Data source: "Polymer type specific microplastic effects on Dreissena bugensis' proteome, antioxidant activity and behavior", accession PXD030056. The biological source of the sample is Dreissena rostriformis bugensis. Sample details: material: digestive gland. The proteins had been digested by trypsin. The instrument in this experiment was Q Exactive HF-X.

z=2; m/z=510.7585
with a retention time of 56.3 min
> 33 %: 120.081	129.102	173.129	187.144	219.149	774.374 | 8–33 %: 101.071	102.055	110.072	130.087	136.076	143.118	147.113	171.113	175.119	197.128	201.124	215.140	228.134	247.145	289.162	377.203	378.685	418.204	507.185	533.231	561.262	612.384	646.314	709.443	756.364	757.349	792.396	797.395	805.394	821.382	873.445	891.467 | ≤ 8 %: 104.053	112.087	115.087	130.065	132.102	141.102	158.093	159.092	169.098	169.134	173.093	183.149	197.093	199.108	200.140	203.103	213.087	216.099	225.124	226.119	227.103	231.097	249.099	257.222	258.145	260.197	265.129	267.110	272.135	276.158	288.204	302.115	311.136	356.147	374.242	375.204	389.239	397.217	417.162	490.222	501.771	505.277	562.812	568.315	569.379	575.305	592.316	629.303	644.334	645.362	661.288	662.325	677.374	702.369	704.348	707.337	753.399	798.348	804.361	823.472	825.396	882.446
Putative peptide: FVQLDENR (very high)
Mods: none
Calculated mass: 1019.5036 Da
Error: -1.1 ppm
Intensity explained: 40%
Bond coverage: 7 of 7
Precursor neutral mass: 1019.502 Da
Order not fixed by the main ion series: none
Identified fragments:
101.07 → immonium Q
102.06 → immonium E
112.09 → immonium R-NH3
120.08 → immonium F
158.09 → y1-NH3
175.12 → y1
219.15 → a2
247.15 → b2
272.14 → y2-NH3
289.16 → y2
375.20 → b3
378.69 → y6-H2O++
418.20 → y3
533.23 → y4
646.31 → y5
756.36 → y6-H2O
757.35 → y6-NH3
774.37 → y6
873.45 → y7